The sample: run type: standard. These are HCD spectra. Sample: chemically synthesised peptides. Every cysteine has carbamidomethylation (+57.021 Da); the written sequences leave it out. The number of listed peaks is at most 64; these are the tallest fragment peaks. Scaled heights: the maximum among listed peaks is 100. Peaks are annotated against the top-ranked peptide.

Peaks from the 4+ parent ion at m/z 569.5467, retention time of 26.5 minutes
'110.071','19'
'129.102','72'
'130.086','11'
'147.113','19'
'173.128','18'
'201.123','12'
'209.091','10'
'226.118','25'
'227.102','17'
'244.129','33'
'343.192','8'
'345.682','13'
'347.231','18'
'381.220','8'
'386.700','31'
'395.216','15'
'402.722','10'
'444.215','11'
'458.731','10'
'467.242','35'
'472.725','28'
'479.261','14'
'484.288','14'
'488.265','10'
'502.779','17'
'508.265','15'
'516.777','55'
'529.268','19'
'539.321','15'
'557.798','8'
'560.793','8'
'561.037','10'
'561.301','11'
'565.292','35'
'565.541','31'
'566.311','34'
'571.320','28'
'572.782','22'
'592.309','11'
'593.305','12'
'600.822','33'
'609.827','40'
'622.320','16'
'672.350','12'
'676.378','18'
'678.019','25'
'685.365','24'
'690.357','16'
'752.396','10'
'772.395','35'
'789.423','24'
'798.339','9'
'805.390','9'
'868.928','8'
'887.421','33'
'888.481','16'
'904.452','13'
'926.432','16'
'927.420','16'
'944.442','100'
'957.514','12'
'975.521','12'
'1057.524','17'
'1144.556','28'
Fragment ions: y1 147.113, y3 347.231, y4 484.288, y5 571.320, y6 685.365, y7 772.395, y7^2 386.700, y8 887.421, y8^2 444.215, y9 944.442, y9^2 472.725, y10 1057.524, y10^2 529.268, y11 1144.556, y11^2 572.782, y12^2 622.320, y16^2 868.928, y19^3 678.019, b2 244.129, b5 539.321, b6 676.378, b7^2 402.722, b8^2 467.242, b9^2 516.777, b10^2 566.311, b11^2 609.827, b14^2 752.396, y1-H2O 129.102, y1-NH3 130.086, y9-H2O 926.432, y9-NH3 927.420, b2-H2O 226.118, b2-NH3 227.102, b8-NH3^2 458.731, b9-NH3^2 508.265, b10-NH3^2 557.798, b11-H2O^2 600.822, precursor-NH3^4 565.292, internal SL-CO 173.128, internal SL 201.123, internal PVVHQE 690.357, Imm-H 110.071, precursor-NH3^4 isotope 565.541
Rank 1: KDPVVHQEVVSLGDSNSHSLK (0.99)
PTMs: none
Formula: C97H159N29O34
Calculated mass: 2274.1604 Da
Precursor error: -1.2 ppm
Backbone bonds with an ion: 16 of 20